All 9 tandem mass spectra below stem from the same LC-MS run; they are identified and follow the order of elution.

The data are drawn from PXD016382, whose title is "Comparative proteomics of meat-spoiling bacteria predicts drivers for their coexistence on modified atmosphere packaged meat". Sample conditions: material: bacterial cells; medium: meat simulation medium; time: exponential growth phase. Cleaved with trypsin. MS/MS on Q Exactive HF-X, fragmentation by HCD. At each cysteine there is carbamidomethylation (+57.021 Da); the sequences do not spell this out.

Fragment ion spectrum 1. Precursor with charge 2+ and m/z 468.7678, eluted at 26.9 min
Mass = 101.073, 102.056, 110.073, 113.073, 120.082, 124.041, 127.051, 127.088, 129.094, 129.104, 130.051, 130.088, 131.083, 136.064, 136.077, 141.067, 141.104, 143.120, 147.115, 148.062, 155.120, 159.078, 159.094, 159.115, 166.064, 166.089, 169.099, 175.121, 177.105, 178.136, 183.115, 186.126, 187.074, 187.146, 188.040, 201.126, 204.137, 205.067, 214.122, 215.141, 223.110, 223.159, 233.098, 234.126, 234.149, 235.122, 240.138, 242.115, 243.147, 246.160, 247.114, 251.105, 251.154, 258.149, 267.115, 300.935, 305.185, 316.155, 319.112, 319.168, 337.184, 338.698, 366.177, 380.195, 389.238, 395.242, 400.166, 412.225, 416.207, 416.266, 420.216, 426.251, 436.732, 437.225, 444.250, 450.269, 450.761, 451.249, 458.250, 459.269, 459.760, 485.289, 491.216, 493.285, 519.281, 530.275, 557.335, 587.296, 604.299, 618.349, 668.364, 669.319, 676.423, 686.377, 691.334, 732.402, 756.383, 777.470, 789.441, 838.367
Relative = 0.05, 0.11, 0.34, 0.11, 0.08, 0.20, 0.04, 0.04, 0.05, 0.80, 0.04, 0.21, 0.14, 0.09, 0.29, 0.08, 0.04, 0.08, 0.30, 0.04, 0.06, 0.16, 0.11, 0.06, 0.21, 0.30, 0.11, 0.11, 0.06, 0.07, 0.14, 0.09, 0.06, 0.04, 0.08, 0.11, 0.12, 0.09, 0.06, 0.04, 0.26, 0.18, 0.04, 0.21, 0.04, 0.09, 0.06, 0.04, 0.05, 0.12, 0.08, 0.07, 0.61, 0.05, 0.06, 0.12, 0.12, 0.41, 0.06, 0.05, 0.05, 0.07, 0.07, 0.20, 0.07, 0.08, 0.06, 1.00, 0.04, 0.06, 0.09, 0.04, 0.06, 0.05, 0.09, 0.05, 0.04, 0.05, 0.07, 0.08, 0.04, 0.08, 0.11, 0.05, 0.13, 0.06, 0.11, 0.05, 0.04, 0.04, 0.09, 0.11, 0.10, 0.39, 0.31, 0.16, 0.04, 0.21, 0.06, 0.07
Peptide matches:
1) LHELKPAE 0.99
PTMs: none
Calculated monoisotopic mass: 935.5076 Da
Stretches of unproven order: P6-A7
Peaks accounted for:
immonium E 102.056
immonium H 110.073
y1-H2O 130.051
y1 148.062
a2 223.159
b2 251.154
y3 316.155
b3 380.195
b7(2+) 395.242
y7(2+) 412.225
y4 444.250
precursor-H2O(2+) 459.760
b4 493.285
y5 557.335
y6-H2O 668.364
y6 686.377

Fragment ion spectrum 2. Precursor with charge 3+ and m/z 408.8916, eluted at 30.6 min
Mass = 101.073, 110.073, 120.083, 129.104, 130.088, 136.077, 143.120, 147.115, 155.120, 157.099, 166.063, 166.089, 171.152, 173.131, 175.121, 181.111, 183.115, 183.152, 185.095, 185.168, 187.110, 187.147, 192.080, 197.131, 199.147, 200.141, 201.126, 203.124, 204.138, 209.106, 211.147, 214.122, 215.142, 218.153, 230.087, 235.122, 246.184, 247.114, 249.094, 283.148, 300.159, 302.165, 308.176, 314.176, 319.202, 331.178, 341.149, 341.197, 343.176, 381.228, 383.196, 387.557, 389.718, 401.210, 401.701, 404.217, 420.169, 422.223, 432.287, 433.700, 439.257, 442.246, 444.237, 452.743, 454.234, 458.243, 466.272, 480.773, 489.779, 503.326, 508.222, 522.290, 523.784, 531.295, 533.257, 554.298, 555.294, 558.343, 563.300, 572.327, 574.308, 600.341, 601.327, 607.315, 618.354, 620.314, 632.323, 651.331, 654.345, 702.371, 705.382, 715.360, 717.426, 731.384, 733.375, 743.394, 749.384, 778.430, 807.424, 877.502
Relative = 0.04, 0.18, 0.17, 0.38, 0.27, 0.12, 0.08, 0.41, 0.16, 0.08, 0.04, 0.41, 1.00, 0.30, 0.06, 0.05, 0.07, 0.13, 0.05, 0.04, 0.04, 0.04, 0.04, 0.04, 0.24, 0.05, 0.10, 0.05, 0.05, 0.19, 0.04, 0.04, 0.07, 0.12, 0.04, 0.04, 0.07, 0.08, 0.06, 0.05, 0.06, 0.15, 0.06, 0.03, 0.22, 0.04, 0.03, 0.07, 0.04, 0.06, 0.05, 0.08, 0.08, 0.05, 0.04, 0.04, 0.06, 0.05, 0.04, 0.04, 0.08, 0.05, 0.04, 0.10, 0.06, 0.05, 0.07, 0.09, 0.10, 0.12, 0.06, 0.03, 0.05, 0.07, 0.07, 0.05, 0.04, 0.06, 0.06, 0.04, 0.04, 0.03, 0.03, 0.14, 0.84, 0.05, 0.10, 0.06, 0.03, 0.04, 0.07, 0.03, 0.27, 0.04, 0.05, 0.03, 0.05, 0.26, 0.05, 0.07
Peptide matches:
1) VM(+15.99)TVGD(-18.01)HQLVK 0.85
PTMs: oxidation on M2 and dehydration on D6
Calculated monoisotopic mass: 1223.6332 Da
Taxon: Carnobacterium divergens
Stretches of unproven order: G5-Q8
Peaks accounted for:
immonium Q 101.073
immonium H 110.073
y1-H2O 129.104
y1-NH3 130.088
y1 147.115
b2-CH4SO 183.115
y2 246.184
b2 247.114
precursor-CH4SO(3+) 387.557
y7(2+) 389.718
b8(2+) 433.700
y8(2+) 439.257
y9-H2O(2+) 480.773
y9(2+) 489.779
y10-CH4SO(2+) 531.295
y10(2+) 563.300
y7 778.430
y8 877.502

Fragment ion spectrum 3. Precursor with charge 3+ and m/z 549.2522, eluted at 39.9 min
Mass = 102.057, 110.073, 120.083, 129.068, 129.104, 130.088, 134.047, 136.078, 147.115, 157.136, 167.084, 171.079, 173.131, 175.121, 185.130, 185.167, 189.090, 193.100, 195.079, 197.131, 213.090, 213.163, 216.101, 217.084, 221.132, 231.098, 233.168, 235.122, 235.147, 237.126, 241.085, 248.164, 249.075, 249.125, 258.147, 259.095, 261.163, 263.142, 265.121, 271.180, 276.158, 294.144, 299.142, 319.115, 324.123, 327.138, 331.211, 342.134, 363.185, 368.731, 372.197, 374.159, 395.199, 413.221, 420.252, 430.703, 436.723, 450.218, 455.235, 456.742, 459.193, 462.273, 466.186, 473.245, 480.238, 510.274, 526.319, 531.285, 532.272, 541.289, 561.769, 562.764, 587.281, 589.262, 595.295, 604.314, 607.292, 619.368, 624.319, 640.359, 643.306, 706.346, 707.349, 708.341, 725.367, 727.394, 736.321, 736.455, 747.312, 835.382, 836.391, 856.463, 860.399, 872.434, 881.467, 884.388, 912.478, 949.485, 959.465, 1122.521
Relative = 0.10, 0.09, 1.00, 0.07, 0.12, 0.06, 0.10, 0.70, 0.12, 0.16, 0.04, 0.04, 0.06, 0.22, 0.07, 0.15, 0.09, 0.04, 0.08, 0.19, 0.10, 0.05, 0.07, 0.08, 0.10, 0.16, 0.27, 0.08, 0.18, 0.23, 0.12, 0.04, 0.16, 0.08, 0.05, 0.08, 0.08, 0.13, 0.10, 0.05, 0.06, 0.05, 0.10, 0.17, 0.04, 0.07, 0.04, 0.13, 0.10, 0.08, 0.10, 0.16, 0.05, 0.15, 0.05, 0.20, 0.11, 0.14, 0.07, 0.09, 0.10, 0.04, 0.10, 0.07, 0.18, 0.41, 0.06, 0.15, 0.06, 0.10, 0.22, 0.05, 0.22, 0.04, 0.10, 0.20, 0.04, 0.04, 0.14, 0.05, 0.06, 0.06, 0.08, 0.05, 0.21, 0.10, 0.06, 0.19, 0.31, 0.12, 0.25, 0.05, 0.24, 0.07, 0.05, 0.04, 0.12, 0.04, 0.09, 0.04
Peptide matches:
1) EETYYVICHSGMR with an M+1 precursor 0.99
PTMs: only the fixed ones
Calculated monoisotopic mass: 1643.7072 Da
Taxon: Carnobacterium divergens
Stretches of unproven order: G11-M12
Peaks accounted for:
a1 102.057
immonium H 110.073
immonium Y 136.078
y1 175.121
a2 231.098
b2-H2O 241.085
b2 259.095
y5(2+) 294.144
b3-H2O 342.134
y3 363.185
y6(2+) 374.159
y7(2+) 430.703
y4 450.218
y8(2+) 480.238
y9(2+) 561.769
y5 587.281
b9-H2O(2+) 589.262
y10(2+) 643.306
y6 747.312
y7 860.399
y8 959.465
y9 1122.521

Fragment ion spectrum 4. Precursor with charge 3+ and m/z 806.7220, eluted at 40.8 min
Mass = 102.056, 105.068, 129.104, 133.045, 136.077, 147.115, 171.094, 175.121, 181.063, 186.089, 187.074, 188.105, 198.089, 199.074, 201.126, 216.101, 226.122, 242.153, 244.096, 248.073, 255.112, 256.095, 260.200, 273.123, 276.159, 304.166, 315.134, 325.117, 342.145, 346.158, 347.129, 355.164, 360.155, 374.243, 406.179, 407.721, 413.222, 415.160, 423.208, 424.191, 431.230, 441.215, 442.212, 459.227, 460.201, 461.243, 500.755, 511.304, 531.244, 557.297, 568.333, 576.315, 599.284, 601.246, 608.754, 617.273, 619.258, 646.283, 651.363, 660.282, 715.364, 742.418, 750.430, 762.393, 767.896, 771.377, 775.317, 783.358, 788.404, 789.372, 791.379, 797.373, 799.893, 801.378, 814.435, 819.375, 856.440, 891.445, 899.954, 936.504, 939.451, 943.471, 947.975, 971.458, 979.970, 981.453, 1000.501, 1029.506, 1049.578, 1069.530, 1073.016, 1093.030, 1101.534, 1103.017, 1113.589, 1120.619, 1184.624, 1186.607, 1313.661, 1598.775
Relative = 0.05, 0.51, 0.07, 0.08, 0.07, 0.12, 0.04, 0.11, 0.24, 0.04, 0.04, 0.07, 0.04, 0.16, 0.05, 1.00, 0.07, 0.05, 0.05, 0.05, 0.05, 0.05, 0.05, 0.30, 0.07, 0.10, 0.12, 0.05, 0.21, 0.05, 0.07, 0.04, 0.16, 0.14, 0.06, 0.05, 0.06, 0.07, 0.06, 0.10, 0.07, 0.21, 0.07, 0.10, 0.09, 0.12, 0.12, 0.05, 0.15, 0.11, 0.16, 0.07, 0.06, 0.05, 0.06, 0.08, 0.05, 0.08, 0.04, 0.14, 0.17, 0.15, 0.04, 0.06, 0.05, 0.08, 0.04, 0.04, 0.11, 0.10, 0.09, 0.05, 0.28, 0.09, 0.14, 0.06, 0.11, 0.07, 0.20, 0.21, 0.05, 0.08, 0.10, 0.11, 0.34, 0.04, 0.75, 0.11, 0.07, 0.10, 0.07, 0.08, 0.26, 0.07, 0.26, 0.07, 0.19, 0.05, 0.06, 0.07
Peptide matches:
1) SQGSVCSIGNNEAIGEVM(+15.99)GHNLK with an M+1 precursor 0.99
PTMs: oxidation on M18
Calculated monoisotopic mass: 2416.1111 Da
Stretches of unproven order: S1-Q2
Peaks accounted for:
immonium E 102.056
y1-H2O 129.104
immonium C(cam) 133.045
y1 147.115
internal QG 186.089
internal GE 187.074
a2 188.105
b2-H2O 198.089
b2-NH3 199.074
internal SI 201.126
b2 216.101
internal AIG 242.153
internal NE 244.096
internal CS 248.073
b3-H2O 255.112
b3-NH3 256.095
y2 260.200
b3 273.123
internal NEA 315.134
b4-H2O 342.145
b4 360.155
y3 374.243
y7(2+) 407.721
internal GNNE 415.160
a5 431.230
b5-H2O 441.215
b5 459.227
y9(2+) 500.755
y4 511.304
y10(2+) 557.297
y5 568.333
b6-H2O 601.246
b6 619.258
y6-CH4SO 651.363
y6 715.364
y7-CH4SO 750.430
y15-CH4SO(2+) 767.896
y14(2+) 771.377
y15-NH3(2+) 791.379
y15(2+) 799.893
y7 814.435
b8 819.375
y16(2+) 856.440
y17-NH3(2+) 891.445
y17(2+) 899.954
y9-CH4SO 936.504
y8 943.471
y18-CH4SO(2+) 947.975
y18-NH3(2+) 971.458
y18(2+) 979.970
y9 1000.501
y19(2+) 1029.506
y21-CH4SO(2+) 1069.530
y20(2+) 1073.016
y21-NH3(2+) 1093.030
y21(2+) 1101.534
y10 1113.589
y11-CH4SO 1120.619
y11 1184.624
y12 1313.661
y15 1598.775

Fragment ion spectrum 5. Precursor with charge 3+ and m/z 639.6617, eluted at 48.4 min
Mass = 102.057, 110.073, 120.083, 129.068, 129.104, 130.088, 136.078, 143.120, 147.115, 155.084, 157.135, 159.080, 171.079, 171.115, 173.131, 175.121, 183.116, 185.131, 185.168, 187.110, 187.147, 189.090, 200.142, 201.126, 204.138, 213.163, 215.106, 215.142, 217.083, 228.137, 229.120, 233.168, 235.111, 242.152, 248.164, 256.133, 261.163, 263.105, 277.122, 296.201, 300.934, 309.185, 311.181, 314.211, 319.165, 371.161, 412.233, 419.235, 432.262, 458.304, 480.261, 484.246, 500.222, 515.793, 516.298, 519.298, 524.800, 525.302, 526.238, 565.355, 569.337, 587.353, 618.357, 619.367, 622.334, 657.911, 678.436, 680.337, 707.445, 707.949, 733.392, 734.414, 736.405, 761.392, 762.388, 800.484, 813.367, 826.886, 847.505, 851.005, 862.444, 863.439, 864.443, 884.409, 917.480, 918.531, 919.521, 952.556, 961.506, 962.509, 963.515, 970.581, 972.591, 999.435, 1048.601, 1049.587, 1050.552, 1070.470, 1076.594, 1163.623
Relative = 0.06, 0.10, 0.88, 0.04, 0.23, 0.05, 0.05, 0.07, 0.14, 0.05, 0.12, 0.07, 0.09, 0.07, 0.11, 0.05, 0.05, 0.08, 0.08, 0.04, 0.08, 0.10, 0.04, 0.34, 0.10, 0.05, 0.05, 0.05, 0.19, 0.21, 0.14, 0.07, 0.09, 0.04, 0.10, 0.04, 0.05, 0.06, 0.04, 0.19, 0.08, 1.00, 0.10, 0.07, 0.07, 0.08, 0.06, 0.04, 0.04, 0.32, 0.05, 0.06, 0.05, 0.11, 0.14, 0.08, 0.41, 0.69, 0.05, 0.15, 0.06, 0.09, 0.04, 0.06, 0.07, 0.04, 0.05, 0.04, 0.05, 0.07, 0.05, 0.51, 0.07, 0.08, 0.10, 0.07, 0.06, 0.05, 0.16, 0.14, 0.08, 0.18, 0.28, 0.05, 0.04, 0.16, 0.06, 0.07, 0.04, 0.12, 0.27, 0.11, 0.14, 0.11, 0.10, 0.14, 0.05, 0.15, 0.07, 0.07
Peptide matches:
1) LTHQSMDN(+0.98)AALFEPITK 0.95
PTMs: deamidation on N8
Calculated monoisotopic mass: 1915.9350 Da
Stretches of unproven order: L1-T2, H3-Q4, S5-D7, N8-A9, P14-I15
Peaks accounted for:
immonium E 102.057
immonium H 110.073
immonium F 120.083
y1-H2O 129.104
y1-NH3 130.088
y1 147.115
a2 187.147
b2 215.142
y2 248.164
y4 458.304
b4 480.261
b9(2+) 500.222
y5-H2O 569.337
y5 587.353
y6 734.414
b7 813.367
y7 847.505
b9 999.435
b10 1070.470

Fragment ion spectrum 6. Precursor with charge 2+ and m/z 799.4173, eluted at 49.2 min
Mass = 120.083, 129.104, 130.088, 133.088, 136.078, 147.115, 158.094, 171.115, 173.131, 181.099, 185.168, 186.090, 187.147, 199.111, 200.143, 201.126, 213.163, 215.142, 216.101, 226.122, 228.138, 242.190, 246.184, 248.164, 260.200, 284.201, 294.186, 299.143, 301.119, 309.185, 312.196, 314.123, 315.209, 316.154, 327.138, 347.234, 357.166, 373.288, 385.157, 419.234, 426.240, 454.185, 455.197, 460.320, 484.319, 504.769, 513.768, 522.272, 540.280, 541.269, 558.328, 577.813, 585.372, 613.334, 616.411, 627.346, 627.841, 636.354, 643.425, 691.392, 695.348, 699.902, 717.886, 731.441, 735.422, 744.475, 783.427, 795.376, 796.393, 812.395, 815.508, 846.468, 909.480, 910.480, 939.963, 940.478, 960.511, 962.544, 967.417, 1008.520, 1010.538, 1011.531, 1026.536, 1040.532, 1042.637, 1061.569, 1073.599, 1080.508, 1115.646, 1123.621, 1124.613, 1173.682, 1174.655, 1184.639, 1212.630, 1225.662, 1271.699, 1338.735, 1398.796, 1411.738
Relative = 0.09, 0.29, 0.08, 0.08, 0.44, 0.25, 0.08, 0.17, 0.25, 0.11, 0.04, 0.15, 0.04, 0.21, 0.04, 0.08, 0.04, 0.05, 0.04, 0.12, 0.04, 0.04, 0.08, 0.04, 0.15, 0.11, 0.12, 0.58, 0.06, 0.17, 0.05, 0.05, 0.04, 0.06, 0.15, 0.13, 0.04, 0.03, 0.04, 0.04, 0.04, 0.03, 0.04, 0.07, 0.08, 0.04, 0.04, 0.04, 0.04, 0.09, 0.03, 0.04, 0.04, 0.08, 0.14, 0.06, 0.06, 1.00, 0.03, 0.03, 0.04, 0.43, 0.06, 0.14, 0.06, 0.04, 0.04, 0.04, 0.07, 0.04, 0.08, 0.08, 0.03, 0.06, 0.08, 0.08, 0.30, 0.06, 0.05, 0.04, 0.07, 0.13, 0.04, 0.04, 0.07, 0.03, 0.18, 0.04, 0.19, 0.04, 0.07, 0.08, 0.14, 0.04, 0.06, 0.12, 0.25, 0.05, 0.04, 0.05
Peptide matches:
1) YYPTINDN(+0.98)GVITVK 0.99
PTMs: deamidation on N8
Calculated monoisotopic mass: 1596.8035 Da
Taxon: Carnobacterium divergens
Stretches of unproven order: G9-V10
Peaks accounted for:
y1-H2O 129.104
y1-NH3 130.088
immonium Y 136.078
y1 147.115
y2 246.184
internal PTI-H2O 294.186
a2 299.143
internal PTI 312.196
b2 327.138
y3 347.234
internal PTIN 426.240
y4 460.320
internal PTIND 541.269
y6 616.411
y12-H2O(2+) 627.346
y12-NH3(2+) 627.841
y12(2+) 636.354
y13(2+) 717.886
y7 731.441
y8 846.468
y9 960.511
y10 1073.599
y11 1174.655
y12 1271.699

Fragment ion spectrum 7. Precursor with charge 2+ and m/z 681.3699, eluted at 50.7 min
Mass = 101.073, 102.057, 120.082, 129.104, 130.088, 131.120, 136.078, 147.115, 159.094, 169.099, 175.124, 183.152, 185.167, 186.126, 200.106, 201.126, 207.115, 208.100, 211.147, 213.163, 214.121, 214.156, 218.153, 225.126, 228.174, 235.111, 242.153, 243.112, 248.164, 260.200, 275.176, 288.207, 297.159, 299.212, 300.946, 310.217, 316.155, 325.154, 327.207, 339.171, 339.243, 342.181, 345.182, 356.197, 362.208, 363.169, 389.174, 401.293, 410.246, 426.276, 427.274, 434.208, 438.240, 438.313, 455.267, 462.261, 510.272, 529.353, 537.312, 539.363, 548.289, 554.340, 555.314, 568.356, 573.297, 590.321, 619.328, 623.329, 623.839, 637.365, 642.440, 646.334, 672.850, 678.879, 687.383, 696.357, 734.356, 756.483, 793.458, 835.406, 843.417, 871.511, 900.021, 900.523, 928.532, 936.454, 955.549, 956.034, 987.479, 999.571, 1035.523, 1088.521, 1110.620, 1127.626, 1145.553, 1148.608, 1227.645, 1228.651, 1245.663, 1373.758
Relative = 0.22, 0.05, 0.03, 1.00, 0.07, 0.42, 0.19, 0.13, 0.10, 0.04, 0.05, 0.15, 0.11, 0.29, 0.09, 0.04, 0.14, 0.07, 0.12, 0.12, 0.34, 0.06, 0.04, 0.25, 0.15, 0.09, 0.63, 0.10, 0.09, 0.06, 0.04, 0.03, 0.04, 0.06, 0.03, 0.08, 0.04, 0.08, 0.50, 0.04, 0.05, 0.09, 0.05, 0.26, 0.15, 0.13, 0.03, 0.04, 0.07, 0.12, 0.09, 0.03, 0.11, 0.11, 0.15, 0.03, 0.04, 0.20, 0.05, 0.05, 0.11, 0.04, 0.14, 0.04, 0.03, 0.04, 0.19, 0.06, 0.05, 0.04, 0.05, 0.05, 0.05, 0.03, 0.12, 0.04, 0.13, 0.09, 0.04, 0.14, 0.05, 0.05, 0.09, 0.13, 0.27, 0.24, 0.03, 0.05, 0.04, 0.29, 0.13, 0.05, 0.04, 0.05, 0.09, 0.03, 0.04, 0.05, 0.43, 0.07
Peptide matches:
1) YAQAGDNIGALLR 0.99
PTMs: none
Calculated monoisotopic mass: 1360.7099 Da
Stretches of unproven order: Y1-A2, G9-A10
Peaks accounted for:
immonium Q 101.073
immonium Y 136.078
y1 175.124
a2 207.115
b2 235.111
y2 288.207
b3 363.169
y3 401.293
b4 434.208
y5 529.353
y11-H2O(2+) 555.314
y6 642.440
y7 756.483
y8 871.511
y9 928.532
y10 999.571
y11 1127.626

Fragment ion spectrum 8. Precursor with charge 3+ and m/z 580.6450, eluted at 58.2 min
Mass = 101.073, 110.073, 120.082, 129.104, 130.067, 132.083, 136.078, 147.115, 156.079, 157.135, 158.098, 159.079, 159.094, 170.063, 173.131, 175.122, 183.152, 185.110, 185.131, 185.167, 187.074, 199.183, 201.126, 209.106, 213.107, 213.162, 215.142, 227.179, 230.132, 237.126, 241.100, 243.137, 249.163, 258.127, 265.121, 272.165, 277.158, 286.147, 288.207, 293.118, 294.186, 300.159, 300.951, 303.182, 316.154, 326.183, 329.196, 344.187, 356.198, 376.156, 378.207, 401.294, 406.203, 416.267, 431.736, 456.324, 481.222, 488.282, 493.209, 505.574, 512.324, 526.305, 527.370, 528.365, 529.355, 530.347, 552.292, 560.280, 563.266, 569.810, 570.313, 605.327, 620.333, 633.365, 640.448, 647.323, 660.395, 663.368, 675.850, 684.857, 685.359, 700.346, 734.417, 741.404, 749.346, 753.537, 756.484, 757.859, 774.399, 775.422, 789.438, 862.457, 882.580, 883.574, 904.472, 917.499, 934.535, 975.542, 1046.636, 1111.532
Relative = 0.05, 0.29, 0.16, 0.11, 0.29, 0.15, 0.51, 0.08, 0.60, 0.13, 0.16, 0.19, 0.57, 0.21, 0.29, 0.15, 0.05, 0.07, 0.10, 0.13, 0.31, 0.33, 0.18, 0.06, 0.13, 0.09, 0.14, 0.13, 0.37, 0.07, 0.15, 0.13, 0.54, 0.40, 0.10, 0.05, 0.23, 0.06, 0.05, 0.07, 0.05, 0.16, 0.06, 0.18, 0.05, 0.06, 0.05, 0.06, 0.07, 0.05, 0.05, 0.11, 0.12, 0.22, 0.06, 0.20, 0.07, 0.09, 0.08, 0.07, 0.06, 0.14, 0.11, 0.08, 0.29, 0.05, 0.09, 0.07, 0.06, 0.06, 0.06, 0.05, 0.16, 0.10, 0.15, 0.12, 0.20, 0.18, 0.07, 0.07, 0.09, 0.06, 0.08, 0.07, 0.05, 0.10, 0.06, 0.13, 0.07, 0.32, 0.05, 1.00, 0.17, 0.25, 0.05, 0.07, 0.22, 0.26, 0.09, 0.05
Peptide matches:
1) WAIETYLAQHGLSIH with an M+1 precursor 0.99
PTMs: none
Calculated monoisotopic mass: 1737.8839 Da
Stretches of unproven order: W1-A2, A8-Q9, G11-L12, S13-I14
Peaks accounted for:
immonium Q 101.073
immonium H 110.073
immonium Y 136.078
y1 156.079
immonium W 159.094
a2 230.132
b2 258.127
internal IET 344.187
y3 356.198
internal TYL 378.207
y8(2+) 431.736
y9(2+) 488.282
y5 526.305
y10(2+) 569.810
y10(2+) 13C 570.313
y11(2+) 620.333
y6 663.368
y12-H2O(2+) 675.850
y12(2+) 684.857
y12(2+) 13C 685.359
y13(2+) 741.404
y7-NH3 774.399
y8 862.457
y9 975.542

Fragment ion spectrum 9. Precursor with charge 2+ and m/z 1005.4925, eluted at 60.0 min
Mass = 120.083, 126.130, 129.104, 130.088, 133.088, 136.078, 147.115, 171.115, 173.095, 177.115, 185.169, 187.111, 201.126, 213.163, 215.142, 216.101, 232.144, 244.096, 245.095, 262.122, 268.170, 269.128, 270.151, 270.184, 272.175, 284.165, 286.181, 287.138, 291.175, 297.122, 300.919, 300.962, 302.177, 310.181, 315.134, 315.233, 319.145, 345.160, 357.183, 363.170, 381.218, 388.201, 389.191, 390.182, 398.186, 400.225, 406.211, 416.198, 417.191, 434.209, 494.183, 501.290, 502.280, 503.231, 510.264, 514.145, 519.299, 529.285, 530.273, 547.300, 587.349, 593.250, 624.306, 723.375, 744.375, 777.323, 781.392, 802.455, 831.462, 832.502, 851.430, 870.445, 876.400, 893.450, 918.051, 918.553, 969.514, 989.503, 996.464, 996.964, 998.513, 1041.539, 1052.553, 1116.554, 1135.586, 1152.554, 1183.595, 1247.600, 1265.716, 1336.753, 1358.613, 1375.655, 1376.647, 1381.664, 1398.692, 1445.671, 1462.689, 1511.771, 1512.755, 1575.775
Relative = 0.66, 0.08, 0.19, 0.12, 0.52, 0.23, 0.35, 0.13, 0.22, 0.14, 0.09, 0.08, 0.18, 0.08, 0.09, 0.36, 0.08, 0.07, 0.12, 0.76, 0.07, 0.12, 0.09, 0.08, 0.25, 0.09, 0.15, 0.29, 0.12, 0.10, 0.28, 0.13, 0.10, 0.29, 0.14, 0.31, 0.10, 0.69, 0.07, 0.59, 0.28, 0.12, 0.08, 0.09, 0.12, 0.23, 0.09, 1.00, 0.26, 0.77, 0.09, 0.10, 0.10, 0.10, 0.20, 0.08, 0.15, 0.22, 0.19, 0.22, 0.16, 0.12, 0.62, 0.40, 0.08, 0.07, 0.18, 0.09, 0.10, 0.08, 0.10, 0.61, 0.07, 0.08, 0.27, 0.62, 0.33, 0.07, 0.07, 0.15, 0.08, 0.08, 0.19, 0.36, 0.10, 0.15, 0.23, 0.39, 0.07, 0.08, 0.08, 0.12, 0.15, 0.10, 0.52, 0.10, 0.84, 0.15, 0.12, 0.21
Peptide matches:
1) FNTAISQMM(+15.99)VFVNEAYK with an M+1 precursor 0.99
PTMs: oxidation on M9
Calculated monoisotopic mass: 2007.9434 Da
Stretches of unproven order: F1-N2
Peaks accounted for:
immonium F 120.083
y1-H2O 129.104
y1-NH3 130.088
immonium Y 136.078
y1 147.115
internal TA 173.095
internal IS 201.126
internal NT 216.101
internal NE 244.096
b2-NH3 245.095
b2 262.122
internal TAI-H2O 268.170
internal NTA-H2O 269.128
internal TAI 286.181
internal NTA 287.138
internal NEA-H2O 297.122
y2 310.181
internal NEA 315.134
b3-H2O 345.160
b3 363.170
y3 381.218
internal NTAI 400.225
a4 406.211
b4-H2O 416.198
b4 434.209
internal SQMM(+15.99) 494.183
y4 510.264
a5 519.299
b5-H2O 529.285
b5-NH3 530.273
b5 547.300
y5 624.306
y6 723.375
b7-H2O 744.375
y7 870.445
b8-NH3 876.400
y8 969.514
y9-CH4SO 1052.553
y9 1116.554
y10-CH4SO 1183.595
y10 1247.600
y11 1375.655
y11 13C 1376.647
y12-CH4SO 1398.692
y12-NH3 1445.671
y12 1462.689
y13-CH4SO 1511.771
y13 1575.775